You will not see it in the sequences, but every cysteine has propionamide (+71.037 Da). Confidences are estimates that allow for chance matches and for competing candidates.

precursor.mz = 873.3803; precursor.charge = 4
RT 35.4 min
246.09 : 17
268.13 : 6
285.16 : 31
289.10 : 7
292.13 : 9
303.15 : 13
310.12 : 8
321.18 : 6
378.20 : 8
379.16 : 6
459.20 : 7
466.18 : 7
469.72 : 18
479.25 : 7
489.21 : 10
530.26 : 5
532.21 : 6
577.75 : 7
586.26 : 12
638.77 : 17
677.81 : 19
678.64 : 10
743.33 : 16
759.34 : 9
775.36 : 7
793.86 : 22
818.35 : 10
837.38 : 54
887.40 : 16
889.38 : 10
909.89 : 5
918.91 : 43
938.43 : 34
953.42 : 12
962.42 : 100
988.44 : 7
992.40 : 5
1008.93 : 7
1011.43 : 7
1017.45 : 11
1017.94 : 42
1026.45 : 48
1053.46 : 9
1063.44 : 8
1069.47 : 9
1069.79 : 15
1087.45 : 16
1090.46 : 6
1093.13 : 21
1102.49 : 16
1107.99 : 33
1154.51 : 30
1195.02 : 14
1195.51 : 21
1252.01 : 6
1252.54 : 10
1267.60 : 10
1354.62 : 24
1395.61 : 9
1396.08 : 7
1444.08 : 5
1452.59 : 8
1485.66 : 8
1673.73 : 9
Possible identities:
* NVACKN(deam)GQTNCYQSYSTMSITDCRETGSSK (confidence 95%)
Mods: deamidation on N6
Formula: C139H224N42O55S4
Calculated mass: 3489.4905 Da
Error: +0.5 ppm
Matched intensity: 80%
Backbone bonds with an ion: 23 of 29
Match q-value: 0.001
Protein: Ribonuclease pancreatic (RNASE1, P61823)
Taxon: Bos taurus
Neutral mass: 3489.492 Da
Explained peaks:
321.18,y3
378.20,y4
479.25,y5
938.43,y8
469.72,y8++
1053.46,y9
1154.51,y10
577.75,y10++
1267.60,y11
1354.62,y12
677.81,y12++
1485.66,y13
743.33,y13++
793.86,y14++
1673.73,y15
837.38,y15++
918.91,y16++
962.42,y17++
1026.45,y18++
1107.99,y19++
1452.59,y25++
1011.43,y26+++
1093.13,y28+++
285.16,b3
459.20,b4
759.34,b7
887.40,b8
988.44,b9
1102.49,b10
638.77,b11++
909.89,y16-H2O++
953.42,y17-H2O++
1017.45,y18-H2O++
1017.94,y18-NH3++
1444.08,y25-NH3++
268.13,b3-NH3
246.09,int AC
289.10,int NC
292.13,int YQ
303.15,int CK
379.16,int YQS
466.18,int CYQ
489.21,int ACKN(deam)

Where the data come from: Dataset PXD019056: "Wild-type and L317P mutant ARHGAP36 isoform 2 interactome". Origin (species): Mus musculus. Recorded for this sample: strain: NIH-3T3; material: fibroblast cells; treatment: retroviral transduction of ARHGAP36-LAP; time: 24 hours after transduction; medium: DMEM with 10% calf serum; extract: LAP tandem affinity purification (anti-GFP and S-protein beads), on-bead digest. Enzymatic digestion was performed using trypsin.